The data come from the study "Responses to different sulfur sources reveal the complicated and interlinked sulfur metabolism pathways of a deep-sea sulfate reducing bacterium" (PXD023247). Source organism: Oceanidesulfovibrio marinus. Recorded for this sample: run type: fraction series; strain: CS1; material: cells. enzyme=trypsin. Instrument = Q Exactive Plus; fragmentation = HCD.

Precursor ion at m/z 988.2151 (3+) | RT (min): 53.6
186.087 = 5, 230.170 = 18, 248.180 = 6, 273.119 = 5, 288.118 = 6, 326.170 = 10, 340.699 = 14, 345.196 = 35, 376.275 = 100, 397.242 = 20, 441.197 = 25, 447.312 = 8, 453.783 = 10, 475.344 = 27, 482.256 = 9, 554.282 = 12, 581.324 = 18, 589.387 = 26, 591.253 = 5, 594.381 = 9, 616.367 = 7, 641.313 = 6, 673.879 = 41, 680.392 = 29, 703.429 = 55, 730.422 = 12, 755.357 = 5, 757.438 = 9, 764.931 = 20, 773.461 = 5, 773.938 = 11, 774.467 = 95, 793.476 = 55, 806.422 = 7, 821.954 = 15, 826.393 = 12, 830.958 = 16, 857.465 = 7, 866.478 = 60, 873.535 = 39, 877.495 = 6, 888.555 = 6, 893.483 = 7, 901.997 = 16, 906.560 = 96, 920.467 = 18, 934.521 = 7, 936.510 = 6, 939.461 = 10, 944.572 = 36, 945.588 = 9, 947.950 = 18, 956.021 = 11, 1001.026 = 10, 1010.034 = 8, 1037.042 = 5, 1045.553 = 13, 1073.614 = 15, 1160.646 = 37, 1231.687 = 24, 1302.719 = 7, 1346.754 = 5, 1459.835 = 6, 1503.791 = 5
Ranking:
- (+229.16)-N(+0.98)HVVILPLDDLSNAASEAVANNVK(+229.16) - 99%
Modifications: a TMT 6/10/11-plex tag on the N-terminus, deamidation on N1 and a TMT 6/10/11-plex tag on K24
Calculated mass: 2961.6177 Da
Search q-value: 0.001
Protein: D-galactarate dehydratase (DQK91_14340, A0A6P1ZDD1)
Residues: 19-42
Taxon: Oceanidesulfovibrio marinus
Observed mass: 2961.623 Da
Order not shown by the fragments: P7-D9
Fragment ions: 186.087 = int(NA); 230.170 = whole tag; 273.119 = int(SNA); 288.118 = int(ASE); 326.170 = int(PLD); 340.699 = b4^2+; 345.196 = b1; 376.275 = y1; 397.242 = b5^2+; 441.197 = int(PLDD); 453.783 = b6^2+; 475.344 = y2; 482.256 = b2; 554.282 = int(PLDDL); 581.324 = b3; 589.387 = y3; 616.367 = b9^2+; 641.313 = int(PLDDLS); 673.879 = b10^2+; 680.392 = b4; 703.429 = y4; 730.422 = b11^2+; 757.438 = y5-NH3; 764.931 = b12-H2O^2+; 773.938 = b12^2+; 774.467 = y5; 793.476 = b5; 821.954 = b13-H2O^2+; 830.958 = b13^2+; 857.465 = b14-H2O^2+; 866.478 = b14^2+; 873.535 = y6; 888.555 = b6-H2O; 893.483 = b15-NH3^2+; 901.997 = b15^2+; 906.560 = b6; 936.510 = b16-H2O^2+; 944.572 = y7; 1001.026 = b17-H2O^2+; 1010.034 = b17^2+; 1037.042 = b18-NH3^2+; 1045.553 = b18^2+; 1073.614 = y8; 1160.646 = y9; 1231.687 = y10; 1302.719 = y11; 1346.754 = b10; 1459.835 = b11; 1503.791 = y13